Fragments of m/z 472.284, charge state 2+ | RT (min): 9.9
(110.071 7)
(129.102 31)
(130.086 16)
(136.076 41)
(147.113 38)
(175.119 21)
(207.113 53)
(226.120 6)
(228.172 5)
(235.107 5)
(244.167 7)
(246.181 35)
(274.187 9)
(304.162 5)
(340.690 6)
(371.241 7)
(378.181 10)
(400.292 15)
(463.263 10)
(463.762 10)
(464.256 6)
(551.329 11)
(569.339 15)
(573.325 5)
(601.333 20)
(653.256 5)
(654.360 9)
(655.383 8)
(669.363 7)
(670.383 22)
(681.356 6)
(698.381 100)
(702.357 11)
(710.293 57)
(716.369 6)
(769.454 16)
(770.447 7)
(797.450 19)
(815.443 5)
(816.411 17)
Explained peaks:
147.113	y1
246.181	y2
573.325	y5
371.241	b3
569.339	b5
698.381	b6
797.450	b7
129.102	y1-H2O
130.086	y1-NH3
228.172	y2-H2O
769.454	y7-H2O
551.329	b5-H2O
681.356	b6-NH3
340.690	b6-H2O(2+)
463.762	precursor-NH3(2+)
Candidate: RLTPTEVK (99%)
Modifications: none
Bonds covered: 4 of 7
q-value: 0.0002

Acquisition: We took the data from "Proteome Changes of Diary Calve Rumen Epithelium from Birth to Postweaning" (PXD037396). The sample derives from Bos taurus. Recorded for this sample: strain: Holstein; material: rumen epithelium. Proteins were digested with trypsin. Instrument: Q Exactive HF, HCD.